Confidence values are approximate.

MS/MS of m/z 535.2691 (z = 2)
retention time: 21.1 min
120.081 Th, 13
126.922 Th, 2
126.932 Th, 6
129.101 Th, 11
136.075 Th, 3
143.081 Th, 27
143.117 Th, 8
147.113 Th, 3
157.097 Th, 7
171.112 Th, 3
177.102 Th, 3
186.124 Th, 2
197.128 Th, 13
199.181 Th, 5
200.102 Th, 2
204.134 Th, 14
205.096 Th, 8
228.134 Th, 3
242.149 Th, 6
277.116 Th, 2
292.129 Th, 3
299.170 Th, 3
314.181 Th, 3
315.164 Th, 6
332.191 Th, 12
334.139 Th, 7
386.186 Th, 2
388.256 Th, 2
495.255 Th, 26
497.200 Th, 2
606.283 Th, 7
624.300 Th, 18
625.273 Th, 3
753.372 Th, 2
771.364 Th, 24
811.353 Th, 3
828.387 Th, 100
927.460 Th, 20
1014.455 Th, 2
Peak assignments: y1 +K 147.113, y2 +G 204.134, y3 +Q 332.191, y4 +Y 495.255, y5 +E 624.300, y6 +F 771.364, y6^2 386.186, y7 +G 828.387, y8 +V 927.460, b2 +AA 143.081, b3 +V 242.149, b4 +G 299.170, y1-H2O 129.101, y2-H2O 186.124, y3-H2O 314.181, y3-NH3 315.164, y5-H2O 606.283, y7-NH3 811.353, int. AV-CO 143.117, int. VG 157.097, int. AV 171.112, int. GF-CO 177.102, int. GF 205.096, int. AVG 228.134, int. FE 277.116, int. YQ 292.129, int. GFE 334.139, int. GFEY 497.200, Imm-F 120.081, Imm-Y 136.075
Plausible peptides: {"AAVGFEYQGK": "99%"}
PTMs: none
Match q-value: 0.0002
Measured neutral mass: 1068.524 Da
Stretches of unproven order: none

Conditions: The peptides result from digestion with trypsin. Fragmentation method: HCD.